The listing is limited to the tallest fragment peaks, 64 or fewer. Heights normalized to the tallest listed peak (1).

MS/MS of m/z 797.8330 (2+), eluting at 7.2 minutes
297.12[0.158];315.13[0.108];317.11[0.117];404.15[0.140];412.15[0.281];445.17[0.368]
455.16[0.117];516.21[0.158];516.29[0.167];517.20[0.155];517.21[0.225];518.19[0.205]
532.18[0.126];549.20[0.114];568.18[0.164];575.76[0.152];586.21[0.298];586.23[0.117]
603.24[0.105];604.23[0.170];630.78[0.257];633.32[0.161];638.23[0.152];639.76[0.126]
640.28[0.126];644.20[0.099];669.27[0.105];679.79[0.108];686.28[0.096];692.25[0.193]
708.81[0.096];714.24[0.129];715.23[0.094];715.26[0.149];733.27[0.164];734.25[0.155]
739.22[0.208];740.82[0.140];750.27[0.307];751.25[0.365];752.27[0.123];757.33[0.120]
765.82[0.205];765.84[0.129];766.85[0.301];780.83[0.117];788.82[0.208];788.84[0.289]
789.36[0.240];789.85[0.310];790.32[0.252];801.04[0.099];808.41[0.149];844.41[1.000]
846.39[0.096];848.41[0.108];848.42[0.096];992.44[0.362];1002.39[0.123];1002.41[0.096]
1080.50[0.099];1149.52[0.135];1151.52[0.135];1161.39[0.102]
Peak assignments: no assignments
Peptide call: unknown

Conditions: The sample material stems from Bos taurus. The sample: material: feces; setting: rewilded free-ranging herd, forest and coastal foraging; extract: microbial cell protein, in-gel tryptic digest. The digest was prepared with trypsin. Acquisition instrument: timsTOF Pro.